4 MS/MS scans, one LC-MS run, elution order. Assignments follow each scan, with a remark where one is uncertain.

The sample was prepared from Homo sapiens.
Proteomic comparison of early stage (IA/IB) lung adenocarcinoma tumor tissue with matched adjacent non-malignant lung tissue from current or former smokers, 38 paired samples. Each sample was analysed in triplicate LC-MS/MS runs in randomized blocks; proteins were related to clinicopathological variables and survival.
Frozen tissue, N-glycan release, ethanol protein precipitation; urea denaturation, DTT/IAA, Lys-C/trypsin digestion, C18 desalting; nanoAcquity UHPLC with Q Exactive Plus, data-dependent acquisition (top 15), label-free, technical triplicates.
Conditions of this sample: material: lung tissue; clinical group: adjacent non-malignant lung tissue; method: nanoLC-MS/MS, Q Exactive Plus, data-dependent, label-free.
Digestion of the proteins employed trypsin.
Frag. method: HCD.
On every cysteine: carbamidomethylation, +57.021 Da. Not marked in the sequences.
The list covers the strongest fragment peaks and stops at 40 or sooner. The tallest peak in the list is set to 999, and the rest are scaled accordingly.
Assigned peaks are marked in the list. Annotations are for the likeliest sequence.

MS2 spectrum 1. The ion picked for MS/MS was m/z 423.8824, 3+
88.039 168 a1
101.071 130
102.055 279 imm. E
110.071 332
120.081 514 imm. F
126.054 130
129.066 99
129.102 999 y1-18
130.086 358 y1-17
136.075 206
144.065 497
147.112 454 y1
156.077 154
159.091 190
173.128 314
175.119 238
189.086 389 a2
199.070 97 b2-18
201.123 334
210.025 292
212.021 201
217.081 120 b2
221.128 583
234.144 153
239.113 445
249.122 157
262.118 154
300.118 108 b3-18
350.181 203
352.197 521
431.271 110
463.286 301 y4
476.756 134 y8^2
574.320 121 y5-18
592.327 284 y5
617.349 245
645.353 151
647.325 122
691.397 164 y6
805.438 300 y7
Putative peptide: N(+0.98)TTFNVESTKK
Assignment confidence: high, 99%
Modified residues: deamidation on N1
Error: +0.4 ppm
Protein: Integrin alpha-1 (ITGA1, P56199)
Protein positions: 418-428

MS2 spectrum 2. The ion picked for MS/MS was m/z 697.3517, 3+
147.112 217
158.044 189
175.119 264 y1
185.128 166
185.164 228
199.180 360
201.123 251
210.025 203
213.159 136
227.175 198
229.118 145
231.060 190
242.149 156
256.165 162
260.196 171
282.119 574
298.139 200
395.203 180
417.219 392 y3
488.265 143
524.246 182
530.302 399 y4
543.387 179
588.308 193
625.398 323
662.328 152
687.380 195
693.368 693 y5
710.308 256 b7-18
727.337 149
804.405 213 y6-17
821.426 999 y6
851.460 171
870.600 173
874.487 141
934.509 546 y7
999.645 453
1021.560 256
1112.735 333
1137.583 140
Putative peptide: N(+0.98)NDGNLVIDSLLQYINQR
Assignment confidence: very low, 35%
Alternative assignments: NN(+0.98)DGNLVIDSLLQYINQR, very low, 25%; NNDGN(+0.98)LVIDSLLQYINQR, very low, 15%; NNDGNLVIDSLLQYINQR at M+1, very low, 15%
Protein: Mesoderm-specific transcript homolog protein (MEST, Q5EB52)
Protein positions: 241-258

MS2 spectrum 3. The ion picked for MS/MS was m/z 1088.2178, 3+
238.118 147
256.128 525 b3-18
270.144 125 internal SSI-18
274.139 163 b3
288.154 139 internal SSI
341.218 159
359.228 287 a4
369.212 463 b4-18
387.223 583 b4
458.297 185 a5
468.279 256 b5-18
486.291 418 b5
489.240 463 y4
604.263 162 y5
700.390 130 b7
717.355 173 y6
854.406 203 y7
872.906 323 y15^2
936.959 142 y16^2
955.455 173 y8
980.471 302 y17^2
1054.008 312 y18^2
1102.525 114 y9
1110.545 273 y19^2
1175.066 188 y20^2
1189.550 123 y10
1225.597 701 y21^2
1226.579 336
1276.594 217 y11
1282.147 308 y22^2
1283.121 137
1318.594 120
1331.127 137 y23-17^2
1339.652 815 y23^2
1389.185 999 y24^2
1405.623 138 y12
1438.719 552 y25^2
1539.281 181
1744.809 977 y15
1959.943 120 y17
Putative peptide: VSSIVVN(+0.98)ITELFSKPELESSFTHLDQGER
Assignment confidence: high, 99%
Modified residues: deamidation on N7
Error: -2.7 ppm
Protein: Platelet endothelial cell adhesion molecule (PECAM1, P16284)
Protein positions: 314-342

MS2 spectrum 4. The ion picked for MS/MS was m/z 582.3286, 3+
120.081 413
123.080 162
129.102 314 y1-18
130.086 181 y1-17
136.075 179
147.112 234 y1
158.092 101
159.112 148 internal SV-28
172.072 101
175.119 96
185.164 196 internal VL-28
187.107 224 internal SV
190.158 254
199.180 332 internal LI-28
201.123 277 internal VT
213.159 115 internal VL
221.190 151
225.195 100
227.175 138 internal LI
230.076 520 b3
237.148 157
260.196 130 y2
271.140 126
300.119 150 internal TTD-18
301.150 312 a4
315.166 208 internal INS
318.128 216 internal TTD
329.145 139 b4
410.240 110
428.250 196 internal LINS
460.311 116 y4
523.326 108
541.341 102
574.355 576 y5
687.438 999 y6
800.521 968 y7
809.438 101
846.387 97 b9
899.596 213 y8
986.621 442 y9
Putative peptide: GGN(+0.98)VTTDISVLINSLIK
Assignment confidence: high, 99%
Modified residues: deamidation on N3
Error: +1.2 ppm
Protein: Hemicentin-1 (HMCN1, Q96RW7)
Protein positions: 1550-1566